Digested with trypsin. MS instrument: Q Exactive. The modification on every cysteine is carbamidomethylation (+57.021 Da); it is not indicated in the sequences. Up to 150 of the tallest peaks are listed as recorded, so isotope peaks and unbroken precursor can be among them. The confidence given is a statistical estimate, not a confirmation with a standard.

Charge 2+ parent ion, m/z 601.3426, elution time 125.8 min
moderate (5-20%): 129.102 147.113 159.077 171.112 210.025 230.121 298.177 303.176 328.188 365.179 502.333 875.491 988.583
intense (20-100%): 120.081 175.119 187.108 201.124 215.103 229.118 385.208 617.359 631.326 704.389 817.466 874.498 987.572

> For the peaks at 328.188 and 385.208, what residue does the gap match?
The gap amounts to 57.020; the matching residue is glycine (G) at residue mass 57.021.

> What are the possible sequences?
1) DVLGISDTLIR | 99%

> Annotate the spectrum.
187.11 (a2); 874.50 (y8); 704.39 (y6); 215.10 (b2); 987.57 (y9); 201.12 (int IS); 385.21 (b4); 175.12 (y1); 817.47 (y7); 617.36 (y5); 502.33 (y4); 988.58 (y9 13C); 328.19 (b3); 171.11 (int LG)

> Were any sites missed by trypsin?
There are none.

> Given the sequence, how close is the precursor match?
Against the calculated m/z of 601.3430, the error is -0.6 ppm.